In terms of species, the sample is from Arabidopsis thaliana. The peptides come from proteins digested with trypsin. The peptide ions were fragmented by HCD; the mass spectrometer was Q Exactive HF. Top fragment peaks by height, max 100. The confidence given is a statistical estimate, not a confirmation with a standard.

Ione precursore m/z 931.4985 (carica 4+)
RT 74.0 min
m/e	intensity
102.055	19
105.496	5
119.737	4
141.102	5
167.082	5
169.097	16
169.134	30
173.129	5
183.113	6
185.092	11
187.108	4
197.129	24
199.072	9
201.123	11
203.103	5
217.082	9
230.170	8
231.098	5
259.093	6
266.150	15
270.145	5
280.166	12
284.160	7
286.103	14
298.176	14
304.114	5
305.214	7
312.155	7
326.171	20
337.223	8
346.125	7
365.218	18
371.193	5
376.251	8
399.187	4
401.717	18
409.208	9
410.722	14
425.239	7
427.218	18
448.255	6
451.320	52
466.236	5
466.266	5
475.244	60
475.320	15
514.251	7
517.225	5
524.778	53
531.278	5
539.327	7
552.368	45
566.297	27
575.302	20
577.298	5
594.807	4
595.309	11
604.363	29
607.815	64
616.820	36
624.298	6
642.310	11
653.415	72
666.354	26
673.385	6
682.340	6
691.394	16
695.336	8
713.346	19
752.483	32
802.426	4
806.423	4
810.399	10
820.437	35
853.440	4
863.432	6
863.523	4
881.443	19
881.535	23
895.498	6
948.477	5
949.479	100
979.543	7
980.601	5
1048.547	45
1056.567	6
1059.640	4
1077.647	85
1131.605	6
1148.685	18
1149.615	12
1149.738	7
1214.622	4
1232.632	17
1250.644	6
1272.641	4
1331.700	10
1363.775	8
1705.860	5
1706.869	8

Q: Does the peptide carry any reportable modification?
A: Yes: a TMTpro tag on the N-terminus and a TMTpro tag on K30.

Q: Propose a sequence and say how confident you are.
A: [TMTpro]-AVESEEVTTVSESLPAPVTESQAPVEVTTK[TMTpro], 0.99

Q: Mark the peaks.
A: b6 = 949.479 | y7 = 1077.647 | y3 = 653.415 | y1 = 451.320 | y2 = 552.368 | b7 = 1048.547 | b5 = 820.437 | y4 = 752.483 | int PV-CO = 169.134 | b3 = 604.363 | int PV = 197.129 | int PVE = 326.171 | immonium E = 102.055 | y8 = 1148.685 | int PAPV = 365.218 | int ESLP = 427.218 | b9-H2O = 1232.632 | int PA = 169.097 | b4 = 691.394 | b2 = 475.320 | int PAP = 266.150 | int SLP = 298.176 | int SES-H2O = 286.103 | int SLP-H2O = 280.166 | int PAPVTE = 595.309 | int VT = 201.123 | int PVTESQ = 642.310 | int TT-H2O = 185.092 | b10-H2O = 1331.700 | int ES-H2O = 199.072 | int ES = 217.082 | y10 = 1363.775 | b1 = 376.251 | cleaved tag = 305.214 | int PVTES = 514.251 | int PVEV = 425.239 | y7(2+) = 539.327 | y16(2+) = 979.543 | int ESE = 346.125 | y14(2+) = 895.498 | b4-H2O = 673.385 | int EE = 259.093 | int VT-H2O = 183.113 | b9 = 1250.644 | int VT-CO = 173.129 | int TE = 231.098 | y6 = 980.601 | int PA-CO = 141.102 | int SES = 304.114 | int TT = 203.103 | int PAPVT = 466.266 | y7-H2O = 1059.640 | b5-H2O = 802.426 | y5-H2O = 863.523 | int VS = 187.108

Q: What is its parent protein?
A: Cytosolic calcium-binding protein 1 (CCaP1, Q9SXE9), residues 24 to 53.

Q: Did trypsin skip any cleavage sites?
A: No site was missed.